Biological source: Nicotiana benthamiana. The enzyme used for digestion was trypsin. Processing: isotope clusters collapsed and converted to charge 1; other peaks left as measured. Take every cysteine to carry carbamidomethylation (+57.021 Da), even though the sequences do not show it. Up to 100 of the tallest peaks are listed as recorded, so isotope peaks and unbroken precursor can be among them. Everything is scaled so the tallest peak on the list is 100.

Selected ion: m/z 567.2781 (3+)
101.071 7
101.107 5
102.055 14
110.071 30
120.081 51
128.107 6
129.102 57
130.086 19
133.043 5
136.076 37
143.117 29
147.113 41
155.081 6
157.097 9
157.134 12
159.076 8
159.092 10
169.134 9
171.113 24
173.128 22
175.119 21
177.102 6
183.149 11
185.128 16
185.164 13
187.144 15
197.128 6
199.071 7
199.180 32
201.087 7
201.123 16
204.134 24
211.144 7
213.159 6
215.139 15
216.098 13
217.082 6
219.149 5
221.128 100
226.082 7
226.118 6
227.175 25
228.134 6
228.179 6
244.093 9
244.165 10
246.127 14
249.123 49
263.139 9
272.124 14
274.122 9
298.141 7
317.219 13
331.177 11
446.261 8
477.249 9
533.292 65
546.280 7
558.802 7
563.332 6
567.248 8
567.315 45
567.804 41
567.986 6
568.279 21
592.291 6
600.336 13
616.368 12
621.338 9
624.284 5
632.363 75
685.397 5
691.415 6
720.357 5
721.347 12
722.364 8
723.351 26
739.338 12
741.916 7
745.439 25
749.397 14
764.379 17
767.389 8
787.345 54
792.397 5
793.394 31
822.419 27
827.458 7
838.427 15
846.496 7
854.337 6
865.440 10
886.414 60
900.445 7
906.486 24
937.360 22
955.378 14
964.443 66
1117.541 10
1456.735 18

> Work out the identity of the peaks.
147.113 y1, 204.134 y2, 317.219 y3, 446.261 y4, 533.292 y5, 632.363 y6, 745.439 y7, 846.496 y8, 1456.735 y14, 793.394 y15^2, 244.093 b2, 854.337 b8, 955.378 b9, 129.102 y1-H2O, 130.086 y1-NH3, 558.802 y11-NH3^2, 720.357 y14-NH3^2, 226.082 b2-H2O, 937.360 b9-H2O, 216.098 a2, 101.107 immonium K, 102.055 immonium E, 110.071 immonium H

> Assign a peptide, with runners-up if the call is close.
NEGEHSEATIVSELGK
Confidence: 99%
Alternatives: nothing close

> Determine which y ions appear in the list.
y1, y2, y3, y4, y5, y6, y7, y8, y14 and y15.

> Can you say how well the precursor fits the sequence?
+3.8 ppm, based on a calculated m/z of 567.2760.